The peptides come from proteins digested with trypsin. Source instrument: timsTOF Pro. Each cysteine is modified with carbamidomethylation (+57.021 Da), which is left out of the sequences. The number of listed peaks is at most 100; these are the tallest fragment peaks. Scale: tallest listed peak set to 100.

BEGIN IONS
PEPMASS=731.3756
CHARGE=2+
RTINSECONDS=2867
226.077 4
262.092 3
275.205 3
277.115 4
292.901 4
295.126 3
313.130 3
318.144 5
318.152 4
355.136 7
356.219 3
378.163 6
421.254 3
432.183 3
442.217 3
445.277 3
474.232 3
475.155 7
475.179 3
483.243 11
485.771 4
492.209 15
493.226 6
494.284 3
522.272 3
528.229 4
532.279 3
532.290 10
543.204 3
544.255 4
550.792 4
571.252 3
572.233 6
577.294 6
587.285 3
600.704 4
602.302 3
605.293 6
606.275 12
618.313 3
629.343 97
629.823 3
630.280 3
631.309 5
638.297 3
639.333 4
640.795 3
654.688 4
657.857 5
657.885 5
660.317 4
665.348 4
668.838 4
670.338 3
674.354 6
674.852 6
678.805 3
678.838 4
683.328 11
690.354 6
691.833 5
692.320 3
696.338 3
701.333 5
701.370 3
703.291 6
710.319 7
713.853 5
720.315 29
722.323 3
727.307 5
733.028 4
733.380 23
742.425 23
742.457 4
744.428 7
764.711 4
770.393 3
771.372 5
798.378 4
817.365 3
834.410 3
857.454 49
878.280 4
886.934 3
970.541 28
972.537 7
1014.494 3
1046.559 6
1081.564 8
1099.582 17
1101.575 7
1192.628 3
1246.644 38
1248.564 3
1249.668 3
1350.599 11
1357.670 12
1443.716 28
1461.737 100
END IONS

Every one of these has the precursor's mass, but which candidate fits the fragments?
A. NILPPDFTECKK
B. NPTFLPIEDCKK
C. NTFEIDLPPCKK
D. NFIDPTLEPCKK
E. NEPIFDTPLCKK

Answer C: NTFEIDLPPCKK.

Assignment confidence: confident
Interpreted peaks: y2 = 275.205; TFE internal = 378.163; b4-NH3 = 475.179; y8(2+) = 485.771; b4 = 492.209; y4 = 532.290; a5 = 577.294; b5-H2O = 587.285; b5 = 605.293; y5 = 629.343; y11-H2O(2+) = 665.348; y11(2+) = 674.354; y11(2+)+i = 674.852; a6 = 692.320; b6-NH3 = 703.291; b6 = 720.315; y6 = 742.425; y7 = 857.454; y8 = 970.541; y9-H2O = 1081.564; y9 = 1099.582; y10 = 1246.644; prec = 1461.737